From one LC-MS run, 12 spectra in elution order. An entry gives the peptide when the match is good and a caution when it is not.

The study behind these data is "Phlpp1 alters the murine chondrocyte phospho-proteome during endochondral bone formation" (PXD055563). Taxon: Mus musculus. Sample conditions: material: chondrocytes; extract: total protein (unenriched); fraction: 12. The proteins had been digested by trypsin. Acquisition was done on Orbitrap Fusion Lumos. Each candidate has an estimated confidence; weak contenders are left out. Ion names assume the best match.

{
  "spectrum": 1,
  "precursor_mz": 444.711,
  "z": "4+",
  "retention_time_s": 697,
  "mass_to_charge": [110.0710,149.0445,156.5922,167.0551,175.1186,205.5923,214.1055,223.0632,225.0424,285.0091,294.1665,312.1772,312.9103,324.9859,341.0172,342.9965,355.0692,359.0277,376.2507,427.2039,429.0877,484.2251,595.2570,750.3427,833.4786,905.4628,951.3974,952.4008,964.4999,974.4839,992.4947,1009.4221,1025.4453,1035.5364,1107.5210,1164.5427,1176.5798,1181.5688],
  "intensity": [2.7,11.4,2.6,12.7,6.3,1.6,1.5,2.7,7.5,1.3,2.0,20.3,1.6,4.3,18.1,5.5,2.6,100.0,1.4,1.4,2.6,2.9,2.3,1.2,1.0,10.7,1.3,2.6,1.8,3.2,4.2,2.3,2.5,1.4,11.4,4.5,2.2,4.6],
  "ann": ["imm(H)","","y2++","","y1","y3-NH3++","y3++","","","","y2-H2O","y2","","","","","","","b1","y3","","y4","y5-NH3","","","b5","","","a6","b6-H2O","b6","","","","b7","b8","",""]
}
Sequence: (tmtpro)-AEREDSDGQGN(deam)HR (99%)
Cleavages seen: 9 of 12
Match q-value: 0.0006
Protein match: Solute carrier family 12 member 4 (Slc12a4, Q9JIS8)
Residues: 32-44
Residues the ladder does not order: E2-D5

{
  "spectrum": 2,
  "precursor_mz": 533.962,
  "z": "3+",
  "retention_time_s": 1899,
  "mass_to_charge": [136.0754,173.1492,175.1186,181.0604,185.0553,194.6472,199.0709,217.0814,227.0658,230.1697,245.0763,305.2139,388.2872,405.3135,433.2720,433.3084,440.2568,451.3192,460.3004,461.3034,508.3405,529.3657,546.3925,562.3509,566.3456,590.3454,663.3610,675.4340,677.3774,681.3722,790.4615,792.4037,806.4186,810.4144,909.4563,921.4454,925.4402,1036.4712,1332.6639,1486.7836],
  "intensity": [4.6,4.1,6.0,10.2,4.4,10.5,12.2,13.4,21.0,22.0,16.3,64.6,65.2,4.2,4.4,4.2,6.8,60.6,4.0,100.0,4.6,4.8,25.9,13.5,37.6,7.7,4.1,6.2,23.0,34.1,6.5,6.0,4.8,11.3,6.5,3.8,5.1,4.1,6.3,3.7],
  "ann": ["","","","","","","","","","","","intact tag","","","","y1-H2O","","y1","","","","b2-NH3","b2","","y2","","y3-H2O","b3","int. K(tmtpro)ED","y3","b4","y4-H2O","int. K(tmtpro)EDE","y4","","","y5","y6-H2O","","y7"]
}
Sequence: IK(tmtpro)EDEDDK(tmtpro) (99%)
Cleavages seen: 7 of 7
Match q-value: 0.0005
Protein match: Endoplasmin (Hsp90b1, P08113)
Residues: 701-708
Residues the ladder does not order: none

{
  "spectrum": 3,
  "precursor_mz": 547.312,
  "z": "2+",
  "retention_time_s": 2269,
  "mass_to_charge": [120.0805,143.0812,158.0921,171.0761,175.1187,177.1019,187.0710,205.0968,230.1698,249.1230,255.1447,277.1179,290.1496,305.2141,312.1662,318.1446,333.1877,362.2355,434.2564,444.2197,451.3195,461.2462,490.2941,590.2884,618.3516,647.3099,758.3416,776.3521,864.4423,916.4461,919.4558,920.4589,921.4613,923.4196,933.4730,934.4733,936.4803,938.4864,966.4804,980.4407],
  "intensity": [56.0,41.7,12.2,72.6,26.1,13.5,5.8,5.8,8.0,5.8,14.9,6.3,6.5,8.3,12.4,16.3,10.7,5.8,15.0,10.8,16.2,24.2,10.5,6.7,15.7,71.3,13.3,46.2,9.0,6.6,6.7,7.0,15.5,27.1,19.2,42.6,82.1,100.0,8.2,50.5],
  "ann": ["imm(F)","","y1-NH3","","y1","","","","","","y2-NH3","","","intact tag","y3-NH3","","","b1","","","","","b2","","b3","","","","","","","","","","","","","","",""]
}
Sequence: (tmtpro)-GQQFGPR (55%); alternatively anything else (45%)

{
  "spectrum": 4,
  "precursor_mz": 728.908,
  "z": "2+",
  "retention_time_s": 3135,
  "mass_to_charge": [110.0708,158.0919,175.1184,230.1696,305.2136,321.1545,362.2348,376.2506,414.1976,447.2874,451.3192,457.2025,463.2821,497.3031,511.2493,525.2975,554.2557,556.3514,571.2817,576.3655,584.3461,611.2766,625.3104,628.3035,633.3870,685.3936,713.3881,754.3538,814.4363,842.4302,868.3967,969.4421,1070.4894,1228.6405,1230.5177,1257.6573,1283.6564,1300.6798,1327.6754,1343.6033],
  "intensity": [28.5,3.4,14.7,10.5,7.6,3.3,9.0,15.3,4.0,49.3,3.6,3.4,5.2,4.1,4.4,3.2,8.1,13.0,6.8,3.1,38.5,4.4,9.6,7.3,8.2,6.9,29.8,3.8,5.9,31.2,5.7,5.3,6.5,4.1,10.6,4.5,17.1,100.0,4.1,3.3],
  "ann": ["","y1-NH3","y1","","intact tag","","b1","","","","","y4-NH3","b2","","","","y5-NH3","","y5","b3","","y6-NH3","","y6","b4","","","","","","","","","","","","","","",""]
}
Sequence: (tmtpro)-GTIGPVGPP(ox)GER (40%); alternatively anything else (60%)

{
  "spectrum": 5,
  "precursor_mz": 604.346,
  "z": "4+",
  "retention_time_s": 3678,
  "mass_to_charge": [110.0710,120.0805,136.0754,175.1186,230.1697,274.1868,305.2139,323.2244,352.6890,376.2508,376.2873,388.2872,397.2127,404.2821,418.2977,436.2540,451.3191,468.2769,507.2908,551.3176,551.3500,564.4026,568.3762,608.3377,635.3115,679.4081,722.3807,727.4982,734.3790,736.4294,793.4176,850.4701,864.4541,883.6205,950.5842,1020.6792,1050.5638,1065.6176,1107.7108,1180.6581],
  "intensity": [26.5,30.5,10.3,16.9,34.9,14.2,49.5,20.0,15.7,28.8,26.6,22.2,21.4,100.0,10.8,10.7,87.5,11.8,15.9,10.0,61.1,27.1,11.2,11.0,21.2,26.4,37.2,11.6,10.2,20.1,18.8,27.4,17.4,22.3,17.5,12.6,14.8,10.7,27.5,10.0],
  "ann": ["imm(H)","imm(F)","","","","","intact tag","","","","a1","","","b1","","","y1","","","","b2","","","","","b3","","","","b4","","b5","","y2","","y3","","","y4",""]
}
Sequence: (tmtpro)-VFQGNLDNN(deam)SHK(tmtpro)K(tmtpro) (55%); alternatively (tmtpro)-VFQGNLDN(deam)NSHK(tmtpro)K(tmtpro) (40%)
The doubt is over which residue is modified.
Protein match: Lactadherin (Mfge8, P21956)
Residues: 419-431

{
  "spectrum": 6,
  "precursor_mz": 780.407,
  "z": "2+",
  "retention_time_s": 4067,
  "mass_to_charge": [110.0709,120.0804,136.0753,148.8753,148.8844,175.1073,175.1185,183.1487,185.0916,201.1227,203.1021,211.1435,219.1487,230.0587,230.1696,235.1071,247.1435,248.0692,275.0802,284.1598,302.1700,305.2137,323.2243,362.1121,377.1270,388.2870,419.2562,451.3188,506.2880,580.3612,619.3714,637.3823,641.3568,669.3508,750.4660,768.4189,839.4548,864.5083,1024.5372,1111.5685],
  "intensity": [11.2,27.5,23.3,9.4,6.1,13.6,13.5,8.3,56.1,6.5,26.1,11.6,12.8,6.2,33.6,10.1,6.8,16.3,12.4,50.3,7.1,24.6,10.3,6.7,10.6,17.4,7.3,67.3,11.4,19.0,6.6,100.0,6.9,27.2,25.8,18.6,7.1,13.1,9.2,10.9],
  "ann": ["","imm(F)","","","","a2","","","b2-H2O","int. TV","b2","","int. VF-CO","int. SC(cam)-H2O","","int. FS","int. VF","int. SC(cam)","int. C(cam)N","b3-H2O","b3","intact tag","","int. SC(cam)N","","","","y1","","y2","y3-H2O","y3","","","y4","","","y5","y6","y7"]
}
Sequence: TTVFSC(cam)NLGEK(tmtpro) (99%)
Cleavages seen: 9 of 10
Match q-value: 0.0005
Protein match: Fatty acid-binding protein 5 (Fabp5, Q05816)
Residues: 62-72
Residues the ladder does not order: none

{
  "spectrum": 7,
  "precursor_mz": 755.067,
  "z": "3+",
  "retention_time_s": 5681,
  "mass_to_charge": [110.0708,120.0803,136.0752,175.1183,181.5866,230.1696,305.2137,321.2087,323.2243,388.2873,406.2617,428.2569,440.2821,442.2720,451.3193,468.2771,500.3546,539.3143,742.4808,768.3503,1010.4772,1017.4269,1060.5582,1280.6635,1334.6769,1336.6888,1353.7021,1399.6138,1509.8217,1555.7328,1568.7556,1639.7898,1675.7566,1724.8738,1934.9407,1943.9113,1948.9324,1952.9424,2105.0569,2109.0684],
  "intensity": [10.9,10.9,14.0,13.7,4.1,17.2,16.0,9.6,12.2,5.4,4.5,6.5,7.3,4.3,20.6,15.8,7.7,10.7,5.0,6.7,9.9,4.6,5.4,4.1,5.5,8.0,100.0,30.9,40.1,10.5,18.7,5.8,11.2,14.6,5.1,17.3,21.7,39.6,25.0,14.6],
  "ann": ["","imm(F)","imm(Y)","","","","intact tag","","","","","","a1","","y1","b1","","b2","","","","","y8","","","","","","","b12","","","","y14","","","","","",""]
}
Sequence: (tmtpro)-YAPSGFYIASGDISGK(tmtpro) and a sodium ion in place of a proton (+21.982 Da), position not fixed by the fragments (40%); alternatively anything else (60%)

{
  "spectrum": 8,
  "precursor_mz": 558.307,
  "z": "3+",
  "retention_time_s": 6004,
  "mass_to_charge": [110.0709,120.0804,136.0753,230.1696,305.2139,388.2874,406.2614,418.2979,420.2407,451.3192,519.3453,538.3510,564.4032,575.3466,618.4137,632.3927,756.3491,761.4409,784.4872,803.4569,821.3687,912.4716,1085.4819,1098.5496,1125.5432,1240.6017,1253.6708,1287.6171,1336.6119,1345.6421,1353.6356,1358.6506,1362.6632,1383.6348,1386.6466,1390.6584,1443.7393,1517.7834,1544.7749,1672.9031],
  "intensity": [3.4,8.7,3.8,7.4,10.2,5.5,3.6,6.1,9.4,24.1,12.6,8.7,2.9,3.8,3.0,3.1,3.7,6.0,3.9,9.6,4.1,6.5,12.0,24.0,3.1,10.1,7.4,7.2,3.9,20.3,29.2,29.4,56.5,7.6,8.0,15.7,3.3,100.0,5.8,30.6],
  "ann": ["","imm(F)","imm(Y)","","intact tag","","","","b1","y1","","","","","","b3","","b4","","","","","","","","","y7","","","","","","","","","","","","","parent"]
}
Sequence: (tmtpro)-DVIEEYFK(tmtpro) and a sodium ion in place of a proton (+21.982 Da), position not fixed by the fragments (40%); alternatively anything else (60%)

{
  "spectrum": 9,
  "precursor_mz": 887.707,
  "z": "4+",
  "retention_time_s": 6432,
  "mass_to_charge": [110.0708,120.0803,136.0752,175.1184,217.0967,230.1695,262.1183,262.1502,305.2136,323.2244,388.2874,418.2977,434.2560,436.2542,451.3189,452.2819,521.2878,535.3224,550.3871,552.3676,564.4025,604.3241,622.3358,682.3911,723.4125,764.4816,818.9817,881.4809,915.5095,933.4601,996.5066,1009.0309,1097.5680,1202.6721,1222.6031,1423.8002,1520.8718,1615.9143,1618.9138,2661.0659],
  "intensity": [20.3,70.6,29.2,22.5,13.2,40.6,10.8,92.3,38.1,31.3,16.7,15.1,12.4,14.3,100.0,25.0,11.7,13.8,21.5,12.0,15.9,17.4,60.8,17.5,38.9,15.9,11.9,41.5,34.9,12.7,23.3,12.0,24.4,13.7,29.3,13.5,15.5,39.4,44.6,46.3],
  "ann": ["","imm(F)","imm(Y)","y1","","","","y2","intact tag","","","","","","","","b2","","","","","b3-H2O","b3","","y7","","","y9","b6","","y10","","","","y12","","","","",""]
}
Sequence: (tmtpro)-SETPPVPPPPPYLANYPGFPEN(deam)GTPGPPISR (90%)
Cleavages seen: 9 of 30
Protein match: Protein PRRC2A (Prrc2a, Q7TSC1)
Residues: 823-853
Residues the ladder does not order: S1-E2, P4-V6, P7-F19, P20-E21, G23-T24, P25-I29

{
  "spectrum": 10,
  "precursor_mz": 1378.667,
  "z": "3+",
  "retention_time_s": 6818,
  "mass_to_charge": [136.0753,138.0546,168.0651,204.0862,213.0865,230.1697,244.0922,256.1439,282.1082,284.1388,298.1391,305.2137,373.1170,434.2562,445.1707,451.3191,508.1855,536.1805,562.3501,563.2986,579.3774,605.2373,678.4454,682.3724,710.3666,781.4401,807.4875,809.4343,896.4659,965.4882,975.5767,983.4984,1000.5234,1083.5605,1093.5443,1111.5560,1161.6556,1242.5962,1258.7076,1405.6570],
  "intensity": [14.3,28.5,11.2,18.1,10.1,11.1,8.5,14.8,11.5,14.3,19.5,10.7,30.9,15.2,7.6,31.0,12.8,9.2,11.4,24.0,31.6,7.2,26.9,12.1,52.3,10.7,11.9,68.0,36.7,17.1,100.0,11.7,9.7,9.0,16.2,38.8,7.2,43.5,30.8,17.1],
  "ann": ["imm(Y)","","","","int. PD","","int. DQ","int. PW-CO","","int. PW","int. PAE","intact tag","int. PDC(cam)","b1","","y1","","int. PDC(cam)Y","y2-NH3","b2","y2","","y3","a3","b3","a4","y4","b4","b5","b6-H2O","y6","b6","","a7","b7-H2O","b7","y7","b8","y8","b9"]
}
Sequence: (tmtpro)-EEFVSSQMYSTNYDQILPDC(cam)YPWPAEVQK(tmtpro) via the M+1 peak (98%)
Cleavages seen: 16 of 28
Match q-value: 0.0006
Protein match: NADP-dependent malic enzyme (Me1, P06801)
Residues: 537-565
Residues the ladder does not order: S10-Y21, P24-A25

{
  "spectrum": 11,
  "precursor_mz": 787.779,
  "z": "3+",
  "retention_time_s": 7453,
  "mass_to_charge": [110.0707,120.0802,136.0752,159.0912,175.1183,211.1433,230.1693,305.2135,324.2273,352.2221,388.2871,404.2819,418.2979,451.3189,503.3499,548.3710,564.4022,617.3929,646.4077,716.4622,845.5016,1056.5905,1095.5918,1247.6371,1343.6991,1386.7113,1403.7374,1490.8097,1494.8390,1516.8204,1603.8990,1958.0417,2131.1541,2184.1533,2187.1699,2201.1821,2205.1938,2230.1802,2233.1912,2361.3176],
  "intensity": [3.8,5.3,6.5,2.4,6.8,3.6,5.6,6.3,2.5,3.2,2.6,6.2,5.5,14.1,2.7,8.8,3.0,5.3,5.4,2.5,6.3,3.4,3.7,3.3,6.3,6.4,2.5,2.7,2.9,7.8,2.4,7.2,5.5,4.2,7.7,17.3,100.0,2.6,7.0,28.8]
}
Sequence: none found

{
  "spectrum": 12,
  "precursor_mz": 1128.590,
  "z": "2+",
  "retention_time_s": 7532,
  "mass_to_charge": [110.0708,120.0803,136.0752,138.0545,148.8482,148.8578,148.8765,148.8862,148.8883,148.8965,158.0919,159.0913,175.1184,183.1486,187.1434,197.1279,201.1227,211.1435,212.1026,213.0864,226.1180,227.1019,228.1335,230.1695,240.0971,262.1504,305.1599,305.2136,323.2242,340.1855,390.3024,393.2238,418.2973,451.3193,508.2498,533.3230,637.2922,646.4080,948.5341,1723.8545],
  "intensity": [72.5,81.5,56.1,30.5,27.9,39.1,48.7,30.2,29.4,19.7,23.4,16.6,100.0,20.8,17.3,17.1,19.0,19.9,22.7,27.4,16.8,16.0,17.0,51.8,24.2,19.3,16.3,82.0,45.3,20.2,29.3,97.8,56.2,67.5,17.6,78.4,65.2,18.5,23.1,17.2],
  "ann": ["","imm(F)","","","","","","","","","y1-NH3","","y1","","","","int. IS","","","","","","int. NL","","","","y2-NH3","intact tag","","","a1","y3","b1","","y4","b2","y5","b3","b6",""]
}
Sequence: (tmtpro)-IDLTSNLISEIDEDAFR via the M+1 peak (99%)
Cleavages seen: 8 of 16
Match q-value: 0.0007
Protein match: Epiphycan (Epyc, P70186)
Residues: 172-188
Residues the ladder does not order: T4-N6, L7-D12, A15-F16